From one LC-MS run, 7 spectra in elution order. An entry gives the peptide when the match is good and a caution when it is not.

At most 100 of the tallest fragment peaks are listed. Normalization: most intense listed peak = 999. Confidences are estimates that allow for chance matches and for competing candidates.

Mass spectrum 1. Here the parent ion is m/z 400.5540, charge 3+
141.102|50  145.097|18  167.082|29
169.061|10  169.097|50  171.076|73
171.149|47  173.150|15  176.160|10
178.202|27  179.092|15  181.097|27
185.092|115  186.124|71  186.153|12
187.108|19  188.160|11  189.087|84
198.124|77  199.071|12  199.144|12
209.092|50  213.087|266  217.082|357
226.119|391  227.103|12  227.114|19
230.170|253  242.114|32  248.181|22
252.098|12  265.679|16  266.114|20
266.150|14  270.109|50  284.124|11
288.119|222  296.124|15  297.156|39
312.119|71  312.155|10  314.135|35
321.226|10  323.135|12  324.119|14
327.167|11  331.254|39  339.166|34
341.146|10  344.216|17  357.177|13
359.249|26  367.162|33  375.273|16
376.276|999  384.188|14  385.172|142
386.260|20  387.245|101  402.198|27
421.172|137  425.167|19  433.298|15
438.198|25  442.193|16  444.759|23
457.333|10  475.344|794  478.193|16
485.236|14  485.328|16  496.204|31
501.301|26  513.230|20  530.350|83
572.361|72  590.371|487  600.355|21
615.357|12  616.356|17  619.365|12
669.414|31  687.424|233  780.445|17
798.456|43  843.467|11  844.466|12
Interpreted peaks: 376.276 [y1]; 475.344 [y2]; 590.371 [y3]; 687.424 [y4]; 344.216 [y4^2]; 217.082 [b2]; 288.119 [b3]; 385.172 [b4]; 513.230 [b5]; 359.249 [y1-NH3]; 457.333 [y2-H2O]; 572.361 [y3-H2O]; 669.414 [y4-H2O]; 798.456 [y5-NH3]; 199.071 [b2-H2O]; 270.109 [b3-H2O]; 367.162 [b4-H2O]; 496.204 [b5-NH3]; 189.087 [a2]; 357.177 [a4]; 485.236 [a5]; 141.102 [internal AP-CO]; 169.097 [internal AP]; 185.092 [internal PD-CO]; 198.124 [internal PQ-CO]; 213.087 [internal PD]; 226.119 [internal PQ]; 284.124 [internal DAP]; 297.156 [internal APQ]; 312.155 [internal PDV]; 341.146 [internal QPD]; 438.198 [internal PQPD]; 230.170 [intact tag]
Peptide: TDAPQPDVK[TMT6plex]
Confidence: 99%
Alternatives: -

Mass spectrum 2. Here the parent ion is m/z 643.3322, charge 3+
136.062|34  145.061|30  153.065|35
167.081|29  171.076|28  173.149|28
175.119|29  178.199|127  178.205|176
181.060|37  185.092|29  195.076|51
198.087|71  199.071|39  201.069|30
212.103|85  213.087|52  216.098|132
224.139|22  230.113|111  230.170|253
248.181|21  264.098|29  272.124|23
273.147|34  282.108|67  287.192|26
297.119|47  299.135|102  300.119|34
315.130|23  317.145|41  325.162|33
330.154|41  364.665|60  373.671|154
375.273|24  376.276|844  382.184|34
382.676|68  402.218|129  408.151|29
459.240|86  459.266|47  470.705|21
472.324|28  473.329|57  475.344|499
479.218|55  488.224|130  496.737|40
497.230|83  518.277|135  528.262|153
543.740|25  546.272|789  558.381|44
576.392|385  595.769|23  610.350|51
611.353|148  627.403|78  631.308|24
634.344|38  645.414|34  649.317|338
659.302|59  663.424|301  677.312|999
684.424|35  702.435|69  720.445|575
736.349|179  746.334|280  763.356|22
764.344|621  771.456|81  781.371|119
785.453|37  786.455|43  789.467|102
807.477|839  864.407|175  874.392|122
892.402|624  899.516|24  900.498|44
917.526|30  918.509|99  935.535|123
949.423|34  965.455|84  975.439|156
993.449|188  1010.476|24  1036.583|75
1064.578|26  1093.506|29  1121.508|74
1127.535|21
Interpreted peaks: 376.276 [y1]; 475.344 [y2]; 576.392 [y3]; 663.424 [y4]; 720.445 [y5]; 807.477 [y6]; 935.535 [y7]; 1036.583 [y8]; 287.192 [b1]; 402.218 [b2]; 459.240 [b3]; 546.272 [b4]; 677.312 [b5]; 764.344 [b6]; 892.402 [b7]; 993.449 [b8]; 1121.508 [b9]; 558.381 [y3-H2O]; 645.414 [y4-H2O]; 702.435 [y5-H2O]; 789.467 [y6-H2O]; 917.526 [y7-H2O]; 918.509 [y7-NH3]; 459.266 [y7-H2O^2]; 528.262 [b4-H2O]; 659.302 [b5-H2O]; 746.334 [b6-H2O]; 874.392 [b7-H2O]; 975.439 [b8-H2O]; 518.277 [a4]; 649.317 [a5]; 736.349 [a6]; 864.407 [a7]; 965.455 [a8]; 145.061 [internal GS]; 198.087 [internal SQ-H2O]; 212.103 [internal QT-H2O]; 216.098 [internal SQ]; 230.113 [internal QT]; 299.135 [internal SQT-H2O]; 317.145 [internal SQT]; 230.170 [intact tag]
Peptide: [TMT6plex]-GDGSMSQTQSGSTVK[TMT6plex]
Confidence: 99%
Alternatives: -

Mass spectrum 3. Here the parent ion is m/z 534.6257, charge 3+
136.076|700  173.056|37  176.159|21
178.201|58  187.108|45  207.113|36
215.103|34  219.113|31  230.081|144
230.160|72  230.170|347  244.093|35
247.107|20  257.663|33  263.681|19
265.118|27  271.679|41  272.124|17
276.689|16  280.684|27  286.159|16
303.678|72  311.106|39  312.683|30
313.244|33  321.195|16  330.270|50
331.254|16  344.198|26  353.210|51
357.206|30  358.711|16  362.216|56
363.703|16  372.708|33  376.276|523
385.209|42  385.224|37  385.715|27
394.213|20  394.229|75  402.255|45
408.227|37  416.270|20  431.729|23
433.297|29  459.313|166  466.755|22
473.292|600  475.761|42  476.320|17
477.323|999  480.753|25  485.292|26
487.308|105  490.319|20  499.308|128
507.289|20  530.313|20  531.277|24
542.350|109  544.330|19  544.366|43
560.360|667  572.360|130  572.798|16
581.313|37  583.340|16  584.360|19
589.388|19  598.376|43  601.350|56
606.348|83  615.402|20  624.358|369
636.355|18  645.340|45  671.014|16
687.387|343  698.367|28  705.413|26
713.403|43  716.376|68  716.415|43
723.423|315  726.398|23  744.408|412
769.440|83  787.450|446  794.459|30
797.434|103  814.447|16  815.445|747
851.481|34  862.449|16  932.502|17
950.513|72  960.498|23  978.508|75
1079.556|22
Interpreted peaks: 376.276 [y1]; 477.323 [y2]; 624.358 [y3]; 312.683 [y3^2]; 394.213 [y4^2]; 473.292 [b2]; 572.360 [b3]; 687.387 [b4]; 344.198 [b4^2]; 744.408 [b5]; 372.708 [b5^2]; 815.445 [b6]; 408.227 [b6^2]; 978.508 [b7]; 459.313 [y2-H2O]; 230.160 [y2-H2O^2]; 560.360 [y3-CH4SO]; 606.348 [y3-H2O]; 280.684 [y3-CH4SO^2]; 303.678 [y3-H2O^2]; 723.423 [y4-CH4SO]; 362.216 [y4-CH4SO^2]; 385.209 [y4-H2O^2]; 794.459 [y5-CH4SO]; 851.481 [y6-CH4SO]; 726.398 [b5-H2O]; 363.703 [b5-H2O^2]; 797.434 [b6-H2O]; 960.498 [b7-H2O]; 480.753 [b7-H2O^2]; 330.270 [a1]; 544.366 [a3]; 716.415 [a5]; 787.450 [a6]; 950.513 [a7]; 173.056 [internal DG]; 187.108 [internal DV-CO]; 215.103 [internal DV]; 244.093 [internal DGA]; 272.124 [internal VDG]; 311.106 [internal YM[Oxidation]]; 136.076 [immonium Y]; 230.170 [intact tag]
Peptide: K[TMT6plex]DVDGAYM[Oxidation]TK[TMT6plex]
Confidence: 95%
Alternatives: -

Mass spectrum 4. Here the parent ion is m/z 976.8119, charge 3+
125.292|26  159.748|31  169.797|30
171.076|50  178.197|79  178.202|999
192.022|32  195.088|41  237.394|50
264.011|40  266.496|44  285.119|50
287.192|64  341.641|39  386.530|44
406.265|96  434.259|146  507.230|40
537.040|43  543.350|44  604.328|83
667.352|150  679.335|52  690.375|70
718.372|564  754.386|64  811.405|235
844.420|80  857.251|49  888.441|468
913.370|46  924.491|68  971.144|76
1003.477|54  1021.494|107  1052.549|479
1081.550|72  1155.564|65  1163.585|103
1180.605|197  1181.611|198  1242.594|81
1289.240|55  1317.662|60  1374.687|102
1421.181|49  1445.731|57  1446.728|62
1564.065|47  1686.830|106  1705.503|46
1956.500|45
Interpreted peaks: 667.352 [y7]; 754.386 [y8]; 811.405 [y9]; 924.491 [y10]; 1052.549 [y12]; 1180.605 [y13]; 1317.662 [y14]; 1374.687 [y15]; 1445.731 [y16]; 1686.830 [y19]; 287.192 [b1]; 434.259 [b2]; 604.328 [b4]; 718.372 [b5]; 888.441 [b7]; 1155.564 [b10]; 1242.594 [b11]; 1163.585 [y13-NH3]; 679.335 [y15-NH3^2]; 406.265 [a2]; 690.375 [a5]; 971.144 [precursor-NH3^3]; 171.076 [internal P[Oxidation]G]; 195.088 [internal GH]; 285.119 [internal P[Oxidation]GN]; 507.230 [internal P[Oxidation]GAAGH]; 1181.611 [y13 iso1]; 1446.728 [y16 iso1]
Peptide: [TMT6plex]-GFP[Oxidation]GNP[Oxidation]GPP[Oxidation]GSP[Oxidation]GAAGHQGAIGSP[Oxidation]GPAGPR
Confidence: 60%
Alternatives: -

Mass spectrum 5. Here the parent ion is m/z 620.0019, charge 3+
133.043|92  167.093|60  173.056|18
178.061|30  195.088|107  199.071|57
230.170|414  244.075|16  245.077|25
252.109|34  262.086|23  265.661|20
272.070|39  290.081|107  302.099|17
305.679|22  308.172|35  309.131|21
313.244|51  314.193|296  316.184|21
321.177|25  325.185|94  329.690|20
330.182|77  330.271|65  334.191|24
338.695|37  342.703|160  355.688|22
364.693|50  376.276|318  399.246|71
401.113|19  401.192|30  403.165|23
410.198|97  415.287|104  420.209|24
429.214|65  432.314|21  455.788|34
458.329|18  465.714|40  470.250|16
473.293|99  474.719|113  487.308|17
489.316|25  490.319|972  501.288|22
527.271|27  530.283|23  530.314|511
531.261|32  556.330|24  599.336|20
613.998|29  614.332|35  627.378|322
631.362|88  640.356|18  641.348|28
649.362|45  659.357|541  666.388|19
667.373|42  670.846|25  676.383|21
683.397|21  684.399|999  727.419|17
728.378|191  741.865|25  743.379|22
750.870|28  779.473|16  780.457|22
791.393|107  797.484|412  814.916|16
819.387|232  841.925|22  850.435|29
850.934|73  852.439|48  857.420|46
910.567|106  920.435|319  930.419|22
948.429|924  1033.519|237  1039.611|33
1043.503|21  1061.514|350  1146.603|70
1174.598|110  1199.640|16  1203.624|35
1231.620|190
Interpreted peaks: 376.276 [y1]; 490.319 [y2]; 627.378 [y3]; 314.193 [y3^2]; 684.399 [y4]; 342.703 [y4^2]; 797.484 [y5]; 399.246 [y5^2]; 910.567 [y6]; 455.788 [y6^2]; 1039.611 [y7]; 1199.640 [y8]; 750.870 [y11^2]; 415.287 [b2]; 530.314 [b3]; 265.661 [b3^2]; 659.357 [b4]; 330.182 [b4^2]; 819.387 [b5]; 410.198 [b5^2]; 948.429 [b6]; 474.719 [b6^2]; 1061.514 [b7]; 531.261 [b7^2]; 1174.598 [b8]; 1231.620 [b9]; 741.865 [b11^2]; 473.293 [y2-NH3]; 305.679 [y3-NH3^2]; 666.388 [y4-H2O]; 667.373 [y4-NH3]; 334.191 [y4-NH3^2]; 780.457 [y5-NH3]; 641.348 [b4-H2O]; 321.177 [b4-H2O^2]; 401.192 [b5-H2O^2]; 930.419 [b6-H2O]; 465.714 [b6-H2O^2]; 1043.503 [b7-H2O]; 330.271 [a1]; 631.362 [a4]; 791.393 [a5]; 920.435 [a6]; 1033.519 [a7]; 1146.603 [a8]; 1203.624 [a9]; 613.998 [precursor-H2O^3]; 614.332 [precursor-NH3^3]; 167.093 [internal GH-CO]; 173.056 [internal GD]; 195.088 [internal GH]; 245.077 [internal DE]; 252.109 [internal HN]; 262.086 [internal EC[Carbamidomethyl]-CO]; 272.070 [internal EC[Carbamidomethyl]-H2O]; 290.081 [internal EC[Carbamidomethyl]]; 302.099 [internal GDE]; 308.172 [internal LGH]; 309.131 [internal GHN]; 403.165 [internal C[Carbamidomethyl]EL]; 133.043 [immonium C(cam)]; 230.170 [intact tag]
Peptide: [TMT6plex]-KGDEC[Carbamidomethyl]ELLGHNK[TMT6plex]
Confidence: 60%
Alternatives: K[TMT6plex]GDEC[Carbamidomethyl]ELLGHNK[TMT6plex] - 35%
The fragments leave the site open.

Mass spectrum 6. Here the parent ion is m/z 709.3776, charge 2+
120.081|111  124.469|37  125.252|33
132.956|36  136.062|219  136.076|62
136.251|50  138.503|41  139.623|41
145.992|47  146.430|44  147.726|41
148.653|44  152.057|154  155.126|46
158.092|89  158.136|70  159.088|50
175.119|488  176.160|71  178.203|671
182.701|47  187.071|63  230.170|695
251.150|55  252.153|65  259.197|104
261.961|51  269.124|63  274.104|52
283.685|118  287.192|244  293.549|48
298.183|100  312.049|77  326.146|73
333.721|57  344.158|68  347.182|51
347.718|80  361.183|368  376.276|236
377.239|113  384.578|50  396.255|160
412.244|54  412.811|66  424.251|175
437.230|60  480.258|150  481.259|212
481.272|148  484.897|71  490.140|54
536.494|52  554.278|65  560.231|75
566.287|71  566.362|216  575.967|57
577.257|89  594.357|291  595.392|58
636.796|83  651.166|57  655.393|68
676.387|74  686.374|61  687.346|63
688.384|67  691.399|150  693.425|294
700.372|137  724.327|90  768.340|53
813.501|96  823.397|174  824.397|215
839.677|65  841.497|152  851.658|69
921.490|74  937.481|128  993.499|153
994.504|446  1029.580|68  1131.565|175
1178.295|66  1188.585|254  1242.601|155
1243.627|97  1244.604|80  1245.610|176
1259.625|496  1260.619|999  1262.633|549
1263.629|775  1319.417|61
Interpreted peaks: 175.119 [y1]; 361.183 [y3]; 577.257 [y5]; 724.327 [y6]; 823.397 [y7]; 993.499 [y9]; 287.192 [b1]; 424.251 [b2]; 481.272 [b3]; 594.357 [b4]; 693.425 [b5]; 158.092 [y1-NH3]; 344.158 [y3-NH3]; 560.231 [y5-NH3]; 259.197 [a1]; 396.255 [a2]; 566.362 [a4]; 274.104 [internal SEG]; 120.081 [immonium F]; 230.170 [intact tag]; 824.397 [y7 iso1]; 994.504 [y9 iso1]
Peptide: [TMT6plex]-GHGIVFSEGER with an M+1 precursor
Confidence: 99%
Alternatives: -

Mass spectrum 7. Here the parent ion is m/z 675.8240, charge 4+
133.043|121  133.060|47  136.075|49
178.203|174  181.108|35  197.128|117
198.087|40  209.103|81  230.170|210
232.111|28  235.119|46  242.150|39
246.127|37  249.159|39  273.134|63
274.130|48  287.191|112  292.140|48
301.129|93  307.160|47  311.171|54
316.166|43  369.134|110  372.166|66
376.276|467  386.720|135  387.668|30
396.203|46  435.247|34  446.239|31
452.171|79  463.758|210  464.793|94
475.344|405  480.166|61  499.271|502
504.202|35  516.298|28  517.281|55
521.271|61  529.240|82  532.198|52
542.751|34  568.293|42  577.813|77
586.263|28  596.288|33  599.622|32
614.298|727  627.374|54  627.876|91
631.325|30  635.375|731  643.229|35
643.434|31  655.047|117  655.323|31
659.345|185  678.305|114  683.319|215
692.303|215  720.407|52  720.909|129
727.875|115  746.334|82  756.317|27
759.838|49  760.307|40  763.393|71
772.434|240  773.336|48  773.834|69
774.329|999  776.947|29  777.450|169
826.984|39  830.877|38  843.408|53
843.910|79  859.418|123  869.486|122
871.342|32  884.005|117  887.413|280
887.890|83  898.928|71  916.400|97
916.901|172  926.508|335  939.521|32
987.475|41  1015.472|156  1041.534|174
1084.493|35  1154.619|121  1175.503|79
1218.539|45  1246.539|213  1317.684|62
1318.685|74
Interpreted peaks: 376.276 [y1]; 475.344 [y2]; 635.375 [y3]; 772.434 [y4]; 386.720 [y4^2]; 869.486 [y5]; 435.247 [y5^2]; 926.508 [y6]; 463.758 [y6^2]; 1041.534 [y7]; 521.271 [y7^2]; 1154.619 [y8]; 577.813 [y8^2]; 1317.684 [y9]; 659.345 [y9^2]; 727.875 [y10^2]; 763.393 [y11^2]; 843.408 [y12^2]; 287.191 [b1]; 499.271 [b3]; 614.298 [b4]; 774.329 [b5]; 887.413 [b6]; 1015.472 [b7]; 1175.503 [b8]; 1246.539 [b9]; 692.303 [b10^2]; 773.834 [b11^2]; 887.890 [b13^2]; 916.400 [b14^2]; 898.928 [y13-NH3^2]; 596.288 [b4-H2O]; 756.317 [b5-H2O]; 746.334 [a5]; 859.418 [a6]; 987.475 [a7]; 1218.539 [a9]; 181.108 [internal AH-CO]; 209.103 [internal AH]; 235.119 [internal PH]; 242.150 [internal IQ]; 273.134 [internal HY-CO]; 292.140 [internal GPH]; 301.129 [internal HY]; 369.134 [internal C[Carbamidomethyl]AH]; 372.166 [internal AHY]; 452.171 [internal GPHC[Carbamidomethyl]]; 529.240 [internal HYID]; 532.198 [internal C[Carbamidomethyl]AHY]; 133.043 [immonium C(cam)]; 136.075 [immonium Y]; 230.170 [intact tag]; 843.910 [y12^2 iso1]; 916.901 [b14^2 iso1]; 1318.685 [y9 iso1]
Peptide: [TMT6plex]-GPDN[Deamidated]C[Carbamidomethyl]IQC[Carbamidomethyl]AHYIDGPHC[Carbamidomethyl]VK[TMT6plex]
Confidence: 99%
Alternatives: -

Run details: The sample was taken from Mus musculus. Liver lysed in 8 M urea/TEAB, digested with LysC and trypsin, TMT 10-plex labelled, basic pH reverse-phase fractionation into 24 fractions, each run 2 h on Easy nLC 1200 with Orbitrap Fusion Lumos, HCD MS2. Recorded for this sample: run type: fraction series; material: liver; genotype: Hlcs floxed; time: 24 h fasted; tmt mix: eGFP-injected control and iCre-injected Hlcs liver knockout; fraction: 17. Digestion of the proteins employed trypsin. Spectra from Orbitrap Fusion Lumos, fragmentation method HCD.